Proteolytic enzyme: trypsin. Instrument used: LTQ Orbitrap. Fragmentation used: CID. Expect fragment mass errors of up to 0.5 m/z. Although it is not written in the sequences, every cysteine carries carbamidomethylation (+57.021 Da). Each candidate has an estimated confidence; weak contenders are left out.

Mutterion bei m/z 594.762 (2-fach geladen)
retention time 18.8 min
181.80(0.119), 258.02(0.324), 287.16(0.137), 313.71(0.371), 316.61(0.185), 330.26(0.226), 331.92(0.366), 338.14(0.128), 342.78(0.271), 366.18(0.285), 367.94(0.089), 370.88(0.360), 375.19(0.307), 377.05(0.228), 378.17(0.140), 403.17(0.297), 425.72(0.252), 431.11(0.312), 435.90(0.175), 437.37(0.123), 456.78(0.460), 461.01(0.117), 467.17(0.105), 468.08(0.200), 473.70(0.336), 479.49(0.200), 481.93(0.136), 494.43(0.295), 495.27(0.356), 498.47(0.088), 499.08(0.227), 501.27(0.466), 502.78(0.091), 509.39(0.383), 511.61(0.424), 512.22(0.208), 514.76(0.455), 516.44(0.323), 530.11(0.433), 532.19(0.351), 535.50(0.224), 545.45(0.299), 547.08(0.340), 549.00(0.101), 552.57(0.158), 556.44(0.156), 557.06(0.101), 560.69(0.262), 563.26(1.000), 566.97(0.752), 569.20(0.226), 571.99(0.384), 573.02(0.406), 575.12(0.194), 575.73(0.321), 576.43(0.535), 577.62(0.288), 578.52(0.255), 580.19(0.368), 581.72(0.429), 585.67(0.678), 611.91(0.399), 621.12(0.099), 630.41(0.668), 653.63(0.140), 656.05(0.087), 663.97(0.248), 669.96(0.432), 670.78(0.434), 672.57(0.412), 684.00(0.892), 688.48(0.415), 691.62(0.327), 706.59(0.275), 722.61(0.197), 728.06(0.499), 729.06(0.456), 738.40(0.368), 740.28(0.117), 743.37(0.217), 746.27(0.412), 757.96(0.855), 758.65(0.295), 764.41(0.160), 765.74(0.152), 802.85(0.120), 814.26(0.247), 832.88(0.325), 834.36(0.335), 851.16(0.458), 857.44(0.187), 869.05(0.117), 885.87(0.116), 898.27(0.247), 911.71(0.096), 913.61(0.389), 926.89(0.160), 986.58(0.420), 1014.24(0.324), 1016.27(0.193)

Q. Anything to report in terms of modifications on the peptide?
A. No reportable modification.

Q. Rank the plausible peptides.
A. SDEVQEYYR, confident, 99%

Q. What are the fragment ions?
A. y2 (338.14), y3 (501.27), y4 (630.41), y6 (857.44), y7 (986.58), b4 (431.11), b6 (688.48), parent-H2O++ (585.67)

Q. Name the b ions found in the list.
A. b4 and b6.